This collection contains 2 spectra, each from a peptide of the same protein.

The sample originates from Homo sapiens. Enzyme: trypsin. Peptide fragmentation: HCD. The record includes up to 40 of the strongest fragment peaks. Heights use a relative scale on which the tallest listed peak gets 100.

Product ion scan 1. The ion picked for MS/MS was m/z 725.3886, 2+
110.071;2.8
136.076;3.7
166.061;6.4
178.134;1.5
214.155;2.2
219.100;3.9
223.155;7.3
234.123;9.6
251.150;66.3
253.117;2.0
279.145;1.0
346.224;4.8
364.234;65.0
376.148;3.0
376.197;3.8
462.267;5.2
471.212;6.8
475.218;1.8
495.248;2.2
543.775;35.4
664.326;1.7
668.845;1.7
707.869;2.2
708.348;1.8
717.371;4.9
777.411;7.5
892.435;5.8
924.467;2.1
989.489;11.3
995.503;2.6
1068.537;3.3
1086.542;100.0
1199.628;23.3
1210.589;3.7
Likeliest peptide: LHLPPDLSDTVSR - secure
Ions assigned:
immonium H: 110.071
a2: 223.155
b2: 251.150
b3-H2O: 346.224
b3: 364.234
y4: 462.267
y9²⁺: 495.248
y10²⁺: 543.775
y6: 664.326
y12²⁺: 668.845
y7: 777.411
y8: 892.435
y9: 989.489
y10-H2O: 1068.537
y10: 1086.542
y11: 1199.628

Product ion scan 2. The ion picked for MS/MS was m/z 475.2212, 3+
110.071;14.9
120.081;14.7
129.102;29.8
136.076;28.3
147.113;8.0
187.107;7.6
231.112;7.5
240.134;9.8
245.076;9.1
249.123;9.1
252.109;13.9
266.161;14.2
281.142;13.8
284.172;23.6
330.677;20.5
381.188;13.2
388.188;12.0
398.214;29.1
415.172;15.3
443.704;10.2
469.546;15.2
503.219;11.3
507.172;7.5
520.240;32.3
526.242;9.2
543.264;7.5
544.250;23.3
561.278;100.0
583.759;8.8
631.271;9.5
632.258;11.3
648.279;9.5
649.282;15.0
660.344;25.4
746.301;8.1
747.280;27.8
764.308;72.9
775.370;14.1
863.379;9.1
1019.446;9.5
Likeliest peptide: KEFDEDVYNHK - secure
Ions assigned:
immonium H: 110.071
immonium F: 120.081
y1-H2O: 129.102
immonium Y: 136.076
y1: 147.113
b2-H2O: 240.134
internal DE: 245.076
b4-NH3²⁺: 252.109
y2-H2O: 266.161
y4²⁺: 281.142
y2: 284.172
y5²⁺: 330.677
y3-NH3: 381.188
y6²⁺: 388.188
y3: 398.214
internal YNH: 415.172
y7-H2O²⁺: 443.704
precursor-NH3³⁺: 469.546
b4-NH3: 503.219
internal FDED: 507.172
b4: 520.240
y4-H2O: 543.264
y4-NH3: 544.250
y4: 561.278
y9²⁺: 583.759
b5-H2O: 631.271
b5-NH3: 632.258
y10²⁺: 648.279
b5: 649.282
y5: 660.344
b6-H2O: 746.301
b6-NH3: 747.280
b6: 764.308
y6: 775.370
b7: 863.379
y8: 1019.446

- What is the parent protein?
  Elongator complex protein 4 (ELP4, Q96EB1).

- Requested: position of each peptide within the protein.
  KEFDEDVYNHK (140-150), LHLPPDLSDTVSR (383-395).

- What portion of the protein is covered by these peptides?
  Residue count: 24 covered of 424 total (6%).